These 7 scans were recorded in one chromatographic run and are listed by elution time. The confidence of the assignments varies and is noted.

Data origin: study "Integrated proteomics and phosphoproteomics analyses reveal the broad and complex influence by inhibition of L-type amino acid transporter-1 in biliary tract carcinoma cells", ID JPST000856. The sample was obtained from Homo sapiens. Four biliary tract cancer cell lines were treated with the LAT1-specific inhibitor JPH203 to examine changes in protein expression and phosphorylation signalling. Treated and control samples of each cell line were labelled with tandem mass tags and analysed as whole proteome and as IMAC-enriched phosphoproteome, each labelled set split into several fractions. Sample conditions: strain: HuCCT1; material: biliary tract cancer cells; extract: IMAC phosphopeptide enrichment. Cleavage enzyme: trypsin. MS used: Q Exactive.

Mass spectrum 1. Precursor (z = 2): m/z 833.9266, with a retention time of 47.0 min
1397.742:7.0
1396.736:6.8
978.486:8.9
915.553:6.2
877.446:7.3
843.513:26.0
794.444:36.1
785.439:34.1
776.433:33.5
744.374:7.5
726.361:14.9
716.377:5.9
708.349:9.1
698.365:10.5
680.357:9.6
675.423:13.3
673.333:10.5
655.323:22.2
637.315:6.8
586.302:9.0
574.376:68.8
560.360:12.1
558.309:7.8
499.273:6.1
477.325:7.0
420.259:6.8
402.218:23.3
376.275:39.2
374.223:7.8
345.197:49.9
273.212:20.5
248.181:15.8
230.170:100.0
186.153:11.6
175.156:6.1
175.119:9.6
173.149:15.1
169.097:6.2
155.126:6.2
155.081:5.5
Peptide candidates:
  [TMT6plex]-DGPSS[Phospho]APATPTK[TMT6plex] (90%)
  [TMT6plex]-DGPSSAPAT[Phospho]PTK[TMT6plex] (5%)
The fragments leave the site open.
Calculated mass: 1665.8381 Da | Precursor mass error: +0.4 ppm | Species: Homo sapiens | Precursor neutral mass: 1665.839 Da
Identified fragments under the best match:
376.275 → y1
477.325 → y2
574.376 → y3
675.423 → y4
843.513 → y6
345.197 → b1
402.218 → b2
499.273 → b3
586.302 → b4
655.323 → b5-H3PO4
726.361 → b6-H3PO4
374.223 → a2
558.309 → a4
155.081 → int(GP)
169.097 → int(AP)
230.170 → intact tag

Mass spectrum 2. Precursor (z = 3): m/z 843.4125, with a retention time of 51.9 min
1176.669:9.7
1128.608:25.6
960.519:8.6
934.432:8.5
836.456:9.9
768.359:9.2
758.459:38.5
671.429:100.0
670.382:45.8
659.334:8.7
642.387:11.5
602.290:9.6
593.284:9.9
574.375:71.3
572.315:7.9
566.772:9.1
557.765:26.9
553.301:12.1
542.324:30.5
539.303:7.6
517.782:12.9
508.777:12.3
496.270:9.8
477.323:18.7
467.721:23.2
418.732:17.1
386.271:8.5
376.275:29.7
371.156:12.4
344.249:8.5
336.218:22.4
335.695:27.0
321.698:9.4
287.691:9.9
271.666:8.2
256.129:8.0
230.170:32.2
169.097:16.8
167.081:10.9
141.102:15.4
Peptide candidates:
  [TMT6plex]-RSS[Phospho]QPS[Phospho]PTAVPASDSPPTK[TMT6plex] (60%)
  [TMT6plex]-RS[Phospho]SQPS[Phospho]PTAVPASDSPPTK[TMT6plex] (40%)
The fragments leave the site open.
Species: Homo sapiens | Precursor neutral mass: 2527.216 Da
Identified fragments under the best match:
376.275 → y1
477.323 → y2
574.375 → y3
287.691 → y3^2
671.429 → y4
336.218 → y4^2
758.459 → y5
960.519 → y7
1128.608 → y9
386.271 → b1
768.359 → b4
542.324 → b3-H3PO4
271.666 → b3-H3PO4^2
670.382 → b4-H3PO4
335.695 → b4-H3PO4^2
934.432 → b6-H3PO4
467.721 → b6-H3PO4^2
566.772 → b8-H3PO4^2
602.290 → b9-H3PO4^2
141.102 → int(PA-CO)
169.097 → int(PA)
256.129 → int(PAS)
371.156 → int(PASD)
230.170 → intact tag

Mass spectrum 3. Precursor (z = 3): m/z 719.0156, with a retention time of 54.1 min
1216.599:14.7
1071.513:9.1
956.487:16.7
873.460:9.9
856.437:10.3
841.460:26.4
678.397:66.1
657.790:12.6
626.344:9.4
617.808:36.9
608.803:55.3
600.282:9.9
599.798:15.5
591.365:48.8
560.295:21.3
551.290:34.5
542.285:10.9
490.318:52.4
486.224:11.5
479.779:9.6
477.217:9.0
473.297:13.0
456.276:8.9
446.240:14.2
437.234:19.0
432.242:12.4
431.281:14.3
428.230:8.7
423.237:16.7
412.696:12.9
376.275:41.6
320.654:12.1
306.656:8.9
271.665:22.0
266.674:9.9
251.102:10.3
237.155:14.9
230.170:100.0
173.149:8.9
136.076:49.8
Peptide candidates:
  [TMT6plex]-SRS[Phospho]TTELDDYSTNK[TMT6plex] (95%)
Calculated mass: 2154.0248 Da | Precursor mass error: +0.1 ppm | Species: Homo sapiens | Precursor neutral mass: 2154.025 Da
Identified fragments:
376.275 → y1
490.318 → y2
591.365 → y3
678.397 → y4
841.460 → y5
956.487 → y6
1071.513 → y7
237.155 → b2^2
320.654 → b3^2
486.224 → b6^2
600.282 → b8^2
657.790 → b9^2
456.276 → b2-NH3
271.665 → b3-H3PO4^2
412.696 → b5-H2O^2
873.460 → b6-H3PO4
437.234 → b6-H3PO4^2
477.217 → b6-H2O^2
551.290 → b8-H3PO4^2
1216.599 → b9-H3PO4
608.803 → b9-H3PO4^2
251.102 → int(YS)
136.076 → imm Y
230.170 → intact tag

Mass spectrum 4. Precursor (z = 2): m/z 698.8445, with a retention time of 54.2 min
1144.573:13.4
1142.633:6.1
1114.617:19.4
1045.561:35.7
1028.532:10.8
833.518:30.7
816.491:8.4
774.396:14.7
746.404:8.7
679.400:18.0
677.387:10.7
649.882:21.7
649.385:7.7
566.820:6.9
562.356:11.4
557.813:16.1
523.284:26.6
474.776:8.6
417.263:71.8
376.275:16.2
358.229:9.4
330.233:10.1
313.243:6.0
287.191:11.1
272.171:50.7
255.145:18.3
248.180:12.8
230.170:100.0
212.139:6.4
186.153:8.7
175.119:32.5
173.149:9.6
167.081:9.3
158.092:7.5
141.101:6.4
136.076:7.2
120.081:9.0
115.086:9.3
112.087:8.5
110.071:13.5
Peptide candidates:
  [Acetyl]-AAPS[Phospho]DGFK[TMT6plex]PR (99%)
Calculated mass: 1395.6751 Da | Precursor mass error: -0.4 ppm | Species: Homo sapiens | Precursor neutral mass: 1395.674 Da
Identified fragments:
175.119 → y1
272.171 → y2
833.518 → y5
417.263 → y5^2
474.776 → y6^2
158.092 → y1-NH3
255.145 → y2-NH3
816.491 → y5-NH3
1114.617 → y8-H3PO4
557.813 → y8-H3PO4^2
167.081 → b2-H2O
562.356 → int(GFK[TMT6plex])
112.087 → imm R-NH3
120.081 → imm F
230.170 → intact tag

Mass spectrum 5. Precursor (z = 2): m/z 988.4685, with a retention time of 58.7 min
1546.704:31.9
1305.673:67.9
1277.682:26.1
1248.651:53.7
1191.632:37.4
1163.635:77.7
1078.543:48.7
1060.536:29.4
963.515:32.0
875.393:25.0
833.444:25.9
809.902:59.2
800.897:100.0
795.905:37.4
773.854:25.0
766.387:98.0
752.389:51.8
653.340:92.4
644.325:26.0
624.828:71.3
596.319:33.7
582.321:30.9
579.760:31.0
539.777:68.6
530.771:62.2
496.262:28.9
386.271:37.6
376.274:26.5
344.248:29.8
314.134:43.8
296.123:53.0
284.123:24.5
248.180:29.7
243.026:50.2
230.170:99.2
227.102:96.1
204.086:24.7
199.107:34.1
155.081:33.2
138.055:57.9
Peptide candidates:
  [TMT6plex]-RYASGSS[Phospho]ASLGGPESAVA (30%)
  [TMT6plex]-RYASGS[Phospho]SASLGGPESAVA (30%)
  [TMT6plex]-RYAS[Phospho]GSSASLGGPESAVA (20%)
  [TMT6plex]-RYASGSSAS[Phospho]LGGPESAVA (5%)
The fragments leave the site open.
Species: Homo sapiens | Precursor neutral mass: 1974.922 Da
Identified fragments under the best match:
386.271 → b1
833.444 → b6-H2O
1078.543 → b9-H3PO4
539.777 → b9-H3PO4^2
579.760 → b9-H2O^2
1191.632 → b10-H3PO4
596.319 → b10-H3PO4^2
1248.651 → b11-H3PO4
624.828 → b11-H3PO4^2
1305.673 → b12-H3PO4
653.340 → b12-H3PO4^2
766.387 → b14-H3PO4^2
809.902 → b15-H3PO4^2
284.123 → int(GPE)
296.123 → int(PES-H2O)
314.134 → int(PES)
230.170 → intact tag

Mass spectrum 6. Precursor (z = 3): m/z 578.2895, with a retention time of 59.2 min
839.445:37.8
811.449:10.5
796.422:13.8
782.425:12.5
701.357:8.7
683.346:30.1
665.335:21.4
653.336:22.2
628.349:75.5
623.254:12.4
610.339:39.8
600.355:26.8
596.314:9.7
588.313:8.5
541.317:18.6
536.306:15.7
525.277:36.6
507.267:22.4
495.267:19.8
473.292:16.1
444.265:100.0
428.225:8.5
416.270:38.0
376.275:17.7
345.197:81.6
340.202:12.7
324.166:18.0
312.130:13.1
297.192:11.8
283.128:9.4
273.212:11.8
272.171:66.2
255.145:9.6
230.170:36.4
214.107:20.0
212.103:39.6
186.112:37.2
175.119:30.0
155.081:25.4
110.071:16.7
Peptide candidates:
  [TMT6plex]-DVPSPGGLSAPSS[Phospho]PR (90%)
  [TMT6plex]-DVPSPGGLSAPS[Phospho]SPR (5%)
The fragments leave the site open.
Calculated mass: 1731.8396 Da | Precursor mass error: +4.1 ppm | Species: Homo sapiens | Precursor neutral mass: 1731.847 Da
Identified fragments under the best match:
175.119 → y1
272.171 → y2
623.254 → y5
312.130 → y5^2
345.197 → b1
444.265 → b2
541.317 → b3
628.349 → b4
782.425 → b6
839.445 → b7
255.145 → y2-NH3
428.225 → y4-H3PO4
525.277 → y5-H3PO4
596.314 → y6-H3PO4
683.346 → y7-H3PO4
610.339 → b4-H2O
416.270 → a2
600.355 → a4
811.449 → a7
155.081 → int(PG)
212.103 → int(PGG)
230.170 → intact tag

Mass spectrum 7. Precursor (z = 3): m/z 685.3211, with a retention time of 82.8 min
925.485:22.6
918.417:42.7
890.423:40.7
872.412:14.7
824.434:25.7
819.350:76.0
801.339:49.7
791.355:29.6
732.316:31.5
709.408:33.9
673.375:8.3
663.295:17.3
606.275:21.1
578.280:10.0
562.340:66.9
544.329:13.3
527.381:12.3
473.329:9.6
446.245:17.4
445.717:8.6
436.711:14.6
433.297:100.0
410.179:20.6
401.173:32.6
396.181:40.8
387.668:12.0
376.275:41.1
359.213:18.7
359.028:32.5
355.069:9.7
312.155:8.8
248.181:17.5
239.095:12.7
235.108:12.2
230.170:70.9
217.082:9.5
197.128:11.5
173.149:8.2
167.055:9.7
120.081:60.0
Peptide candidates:
  [TMT6plex]-ESC[Carbamidomethyl]GS[Phospho]SVLTDFEGK[TMT6plex] (60%)
  [TMT6plex]-ESC[Carbamidomethyl]GSS[Phospho]VLTDFEGK[TMT6plex] (35%)
The fragments leave the site open.
Species: Homo sapiens | Precursor neutral mass: 2052.941 Da
Identified fragments under the best match:
376.275 → y1
433.297 → y2
562.340 → y3
709.408 → y4
824.434 → y5
925.485 → y6
359.213 → b1
446.245 → b2
606.275 → b3
663.295 → b4
544.329 → y3-H2O
732.316 → b5-H3PO4
819.350 → b6-H3PO4
918.417 → b7-H3PO4
578.280 → a3
217.082 → int(TD)
120.081 → imm F
230.170 → intact tag